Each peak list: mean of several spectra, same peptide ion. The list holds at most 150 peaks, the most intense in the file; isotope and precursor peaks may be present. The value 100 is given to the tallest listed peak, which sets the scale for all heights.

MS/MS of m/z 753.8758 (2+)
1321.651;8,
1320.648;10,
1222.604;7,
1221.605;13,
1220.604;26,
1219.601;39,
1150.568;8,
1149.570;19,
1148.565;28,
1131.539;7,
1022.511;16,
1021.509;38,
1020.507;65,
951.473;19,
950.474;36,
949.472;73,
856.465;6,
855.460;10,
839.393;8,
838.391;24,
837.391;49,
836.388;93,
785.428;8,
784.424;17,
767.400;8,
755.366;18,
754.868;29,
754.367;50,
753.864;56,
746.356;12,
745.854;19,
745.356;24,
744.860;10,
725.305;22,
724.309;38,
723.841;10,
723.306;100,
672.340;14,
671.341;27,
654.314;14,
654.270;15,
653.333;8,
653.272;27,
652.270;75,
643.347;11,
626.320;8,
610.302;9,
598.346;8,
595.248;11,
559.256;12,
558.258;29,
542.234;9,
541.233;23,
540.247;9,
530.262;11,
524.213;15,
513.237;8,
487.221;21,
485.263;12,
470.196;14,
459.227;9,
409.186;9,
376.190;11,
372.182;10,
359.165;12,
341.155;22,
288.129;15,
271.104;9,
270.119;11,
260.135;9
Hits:
#1 WTAQALLAGADMMK [very strong]
Theoretical neutral mass: 1505.7371 Da
Matched intensity: 96%
Backbone bonds with an ion: 11 of 13
Marked peaks:
| m/z | ion |
|---|---|
| 260.135 | a2 |
| 270.119 | b2-H2O |
| 288.129 | b2 |
| 341.155 | b3-H2O |
| 359.165 | b3 |
| 372.182 | internal TAQA |
| 409.186 | y3 |
| 459.227 | a4 |
| 470.196 | b4-NH3 |
| 487.221 | b4 |
| 524.213 | y4 |
| 530.262 | a5 |
| 540.247 | b5-H2O |
| 541.233 | b5-NH3 |
| 542.234 | b5-NH3+i |
| 558.258 | b5 |
| 559.256 | b5+i |
| 595.248 | y5 |
| 610.302 | y12²⁺ |
| 643.347 | a6 |
| 652.270 | y6 |
| 653.272 | y6+i |
| 653.333 | b6-H2O |
| 654.270 | y6+2i |
| 654.314 | b6-NH3 |
| 671.341 | b6 |
| 672.340 | b6+i |
| 723.306 | y7 |
| 724.309 | y7+i |
| 725.305 | y7+2i |
| 744.860 | parent-H2O²⁺ |
| 745.356 | parent-NH3²⁺ |
| 745.854 | parent-NH3²⁺+i |
| 746.356 | parent-NH3²⁺+2i |
| 753.864 | parent²⁺ |
| 754.367 | parent²⁺+i |
| 754.868 | parent²⁺+2i |
| 755.366 | parent²⁺+3i |
| 767.400 | b7-NH3 |
| 784.424 | b7 |
| 785.428 | b7+i |
| 836.388 | y8 |
| 837.391 | y8+i |
| 838.391 | y8+2i |
| 839.393 | y8+3i |
| 855.460 | b8 |
| 856.465 | b8+i |
| 949.472 | y9 |
| 950.474 | y9+i |
| 951.473 | y9+2i |
| 1020.507 | y10 |
| 1021.509 | y10+i |
| 1022.511 | y10+2i |
| 1131.539 | y11-NH3 |
| 1148.565 | y11 |
| 1149.570 | y11+i |
| 1150.568 | y11+2i |
| 1219.601 | y12 |
| 1220.604 | y12+i |
| 1221.605 | y12+2i |
| 1222.604 | y12+3i |
| 1320.648 | y13 |
| 1321.651 | y13+i |

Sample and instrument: The sample was sourced from Zea mays. Fragmentation was done with CID.